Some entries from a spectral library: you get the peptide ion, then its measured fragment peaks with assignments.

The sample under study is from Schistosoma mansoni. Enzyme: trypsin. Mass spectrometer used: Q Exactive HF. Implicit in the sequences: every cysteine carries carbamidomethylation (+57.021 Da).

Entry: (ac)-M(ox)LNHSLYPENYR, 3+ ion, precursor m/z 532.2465
80.424 <3>
84.045 <5> immonium E-18
84.081 <18>
86.097 <53> immonium L/I
87.055 <6> immonium N
98.060 <6>
101.071 <7>
102.055 <3> immonium E
110.071 <8> immonium H
120.081 <24>
129.102 <16>
130.086 <7>
136.075 <43> immonium Y
143.117 <3>
147.112 <12>
149.103 <21>
161.038 <6>
167.092 <3>
167.117 <7>
175.119 <15> y1
190.053 <10> b1
190.064 <32>
195.112 <3>
199.107 <3>
207.112 <26>
212.102 <13>
212.139 <8>
235.107 <13>
241.100 <4>
258.127 <17>
269.095 <4>
272.171 <73>
286.122 <10>
294.181 <12>
303.148 <85>
331.143 <22>
341.145 <32> PEN internal
396.448 <4>
396.478 <6>
396.513 <4>
405.213 <8>
423.222 <4>
440.214 <10>
452.224 <9> y3
460.219 <3>
488.212 <16>
520.240 <4>
537.266 <11>
554.238 <4> b4
581.267 <12> y4
614.327 <5>
617.292 <6>
623.257 <6> b5-18
634.318 <100>
641.271 <3> b5
678.318 <40> y5
715.373 <18>
733.386 <83>
736.343 <4> b6-18
737.334 <3> b6-17
754.358 <4> b6
828.457 <4>
841.382 <3> y6
954.465 <3> y7
Confidence: near certain

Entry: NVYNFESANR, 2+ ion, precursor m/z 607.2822
84.081 <8>
86.097 <24>
87.056 <6> a1
88.040 <3>
88.965 <6>
96.910 <3>
97.693 <3>
99.739 <5>
102.055 <5> immonium E
110.071 <5>
112.593 <3>
112.597 <4>
119.779 <3>
119.978 <3>
120.081 <15> immonium F
121.410 <3>
129.102 <28>
136.075 <35> immonium Y
141.102 <9>
143.118 <8>
147.064 <4>
147.113 <15>
166.595 <3>
167.092 <4>
169.097 <18>
175.119 <23> y1
186.123 <78> a2
199.362 <13>
199.375 <5>
199.384 <4>
203.085 <4>
204.134 <5>
214.118 <23> b2
224.633 <4>
233.405 <4>
234.144 <10>
235.106 <6>
257.231 <4>
261.159 <14>
295.078 <6>
303.367 <4>
344.164 <4>
347.228 <8>
371.908 <4>
374.216 <7>
378.196 <7>
408.162 <6>
447.230 <18> y4
449.235 <6>
469.228 <5>
537.280 <5>
576.272 <16> y5
676.360 <5>
723.339 <17> y6
734.096 <5>
807.405 <11>
820.352 <7> y7-17
837.383 <44> y7
1000.446 <100> y8
Confidence: near certain

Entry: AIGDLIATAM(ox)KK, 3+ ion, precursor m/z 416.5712
87.100 <9>
99.743 <2>
120.081 <6>
129.102 <18> y1-18
130.086 <3> y1-17
136.076 <2>
147.113 <4> y1
157.133 <100> a2
173.055 <2> GD internal
173.092 <2> AT internal
173.129 <2>
175.119 <7>
185.128 <13> b2
198.712 <9>
199.180 <20> LI-28 internal
201.123 <6> DL-28 internal
212.139 <3>
219.079 <2> AM(ox) internal
226.118 <5>
227.175 <5> LI internal
229.118 <4> DL internal
240.134 <4>
244.092 <2>
255.145 <2>
258.145 <8>
264.915 <2>
275.208 <7> y2
276.138 <5> M(ox)K internal
286.139 <49> IGD internal
306.384 <2>
347.176 <3> AM(ox)K internal
353.219 <8>
357.177 <7> b4
358.244 <3> y3-64
371.230 <3>
373.152 <2>
373.255 <4>
399.224 <2> IGDL internal
422.242 <8> y3
429.282 <7> y4-64
442.266 <4> a5
460.266 <2>
470.261 <2> b5
493.280 <13> y4
502.299 <4>
506.259 <2>
519.266 <3>
530.330 <11> y5-64
583.355 <5>
586.818 <2>
594.326 <27> y5
601.366 <53> y6-64
604.328 <5>
605.330 <13>
615.383 <4>
647.355 <12> y6-18
665.364 <76> y6
714.448 <22> y7-64
778.448 <24> y7
827.531 <2> y8-64
891.534 <2> y8
1092.511 <2>
1275.704 <3>
1275.879 <2>
Confidence: near certain

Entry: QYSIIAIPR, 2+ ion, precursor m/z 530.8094
74.060 <3>
78.230 <3>
82.897 <3>
84.045 <12> immonium Q-17
84.081 <19>
86.097 <100> immonium L/I
88.750 <3>
99.748 <6>
101.071 <10> a1
102.055 <4>
104.890 <3>
105.345 <3>
110.071 <7>
112.606 <4>
120.081 <28>
129.102 <19>
129.394 <2>
136.075 <20> immonium Y
147.078 <4>
147.112 <7>
152.175 <3>
155.118 <3>
159.091 <4>
170.565 <3>
173.129 <6> SI-28 internal
175.119 <10> y1
185.128 <4> IA internal
199.180 <4>
199.306 <20>
201.122 <3> SI internal
211.144 <4> IP internal
246.123 <8>
247.107 <13>
255.144 <8> y2-17
260.250 <3>
264.134 <8> a2
272.171 <4> y2
274.118 <6> b2-18
361.149 <5> b3-18
456.292 <25> y4
480.933 <4>
526.511 <4>
536.815 <4>
569.375 <42> y5
595.055 <4>
616.665 <5>
651.442 <4>
682.463 <11> y6
730.597 <4>
769.491 <55> y7
833.443 <5>
1061.641 <9>
Confidence: near certain

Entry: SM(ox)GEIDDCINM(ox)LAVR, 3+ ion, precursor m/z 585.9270
127.087 <21>
129.102 <27>
130.086 <9>
133.042 <8> immonium C(cam)
136.075 <37>
143.118 <14>
147.112 <10>
154.049 <24>
157.133 <9>
173.128 <8>
175.118 <71> y1
183.112 <9>
185.128 <10>
187.071 <11>
201.122 <50>
207.112 <22>
227.103 <10>
228.134 <24>
229.117 <10>
235.074 <14> b2
240.098 <9>
246.155 <9>
248.139 <12>
249.161 <9>
251.102 <13>
258.159 <10>
274.187 <8> y2
292.096 <10> b3
345.224 <43> y3
393.223 <12>
397.353 <10>
399.239 <12>
399.267 <26>
399.308 <18>
421.139 <21> b4
424.220 <8>
458.309 <32> y4
503.295 <31>
504.256 <39>
522.265 <10>
541.346 <13> y5-64
551.276 <16>
576.792 <8>
602.362 <32>
605.345 <16> y5
609.234 <9>
612.384 <21>
617.260 <11>
638.361 <13>
655.387 <100> y6-64
689.391 <53>
719.387 <61> y6
768.474 <11> y7-64
781.395 <8>
790.442 <41>
796.392 <14>
841.480 <10>
850.429 <11>
895.440 <21>
943.454 <17>
1514.667 <12>
1596.939 <44>
1597.199 <70>
1764.382 <12>
Confidence: near certain

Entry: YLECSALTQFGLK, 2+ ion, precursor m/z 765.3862
110.071 <2>
112.597 <2>
120.081 <7> immonium F
129.065 <9>
129.102 <10> y1-18
130.086 <8> y1-17
133.043 <4> immonium C(cam)
136.075 <100> immonium Y
143.118 <4>
147.076 <2>
147.112 <10> y1
163.445 <2>
170.560 <2>
175.119 <4>
197.128 <3> LT-18 internal
201.123 <5>
215.139 <5> LT internal
229.118 <2>
238.214 <2>
243.134 <8> LE internal
248.070 <3> CS internal
249.159 <98> a2
260.195 <3> y2
268.092 <3>
268.945 <2>
272.069 <4>
277.154 <30> b2
303.363 <3>
317.218 <11> y3
319.106 <4> CSA internal
325.188 <3>
341.091 <6>
359.101 <3>
390.209 <4>
392.984 <6>
393.021 <4>
403.163 <3> LEC internal
406.197 <10> b3
412.128 <4>
419.228 <2>
430.137 <8>
432.188 <2> CSAL internal
434.202 <4> TQFG internal
442.176 <3>
459.219 <3>
464.286 <29> y4
571.058 <2>
575.320 <5> y5-17
592.344 <11> y5
597.132 <3>
693.392 <50> y6
781.241 <3>
798.067 <3>
806.474 <34> y7
877.512 <32> y8
901.279 <3>
964.543 <36> y9
1124.575 <39> y10
1232.650 <5>
1235.605 <5> y11-18
1253.623 <34> y11
1367.722 <4>
1571.820 <14>
1572.062 <17>
Confidence: near certain